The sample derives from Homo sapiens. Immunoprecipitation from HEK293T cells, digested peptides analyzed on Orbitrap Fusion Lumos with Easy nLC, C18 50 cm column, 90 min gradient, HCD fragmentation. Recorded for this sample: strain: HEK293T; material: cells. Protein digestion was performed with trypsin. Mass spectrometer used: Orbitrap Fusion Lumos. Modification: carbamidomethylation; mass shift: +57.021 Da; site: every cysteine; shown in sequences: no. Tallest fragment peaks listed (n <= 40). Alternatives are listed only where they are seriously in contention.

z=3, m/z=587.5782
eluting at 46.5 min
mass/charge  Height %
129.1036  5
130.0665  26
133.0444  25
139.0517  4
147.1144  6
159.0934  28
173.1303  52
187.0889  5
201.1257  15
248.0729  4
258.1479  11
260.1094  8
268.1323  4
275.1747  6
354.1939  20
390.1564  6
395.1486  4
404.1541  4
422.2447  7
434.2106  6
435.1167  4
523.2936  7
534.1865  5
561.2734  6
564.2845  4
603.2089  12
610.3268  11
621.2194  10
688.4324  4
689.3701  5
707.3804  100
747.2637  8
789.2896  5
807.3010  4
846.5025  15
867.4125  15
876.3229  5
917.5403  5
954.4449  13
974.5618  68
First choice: VCCGGSWSCPSTFQK (99%)
Modifications: only the fixed ones; Calculated mass: 1759.7116 Da; Precursor mass error: +0.6 ppm; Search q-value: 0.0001; Source protein: Uncharacterized protein C11orf52 (C11orf52, Q96A22); Order not shown by the fragments: V1-C2, C3-G5
Marked peaks: 147.1144 = y1; 275.1747 = y2; 422.2447 = y3; 523.2936 = y4; 610.3268 = y5; 707.3804 = y6; 354.1939 = y6++; 867.4125 = y7; 434.2106 = y7++; 954.4449 = y8; 260.1094 = b2; 534.1865 = b5; 621.2194 = b6; 807.3010 = b7; 129.1036 = y1-H2O; 258.1479 = y2-NH3; 689.3701 = y6-H2O; 603.2089 = b6-H2O; 789.2896 = b7-H2O; 876.3229 = b8-H2O; 248.0729 = SC internal; 435.1167 = CCGG internal; 561.2734 = PSTFQ internal; 133.0444 = imm C(cam); 159.0934 = imm W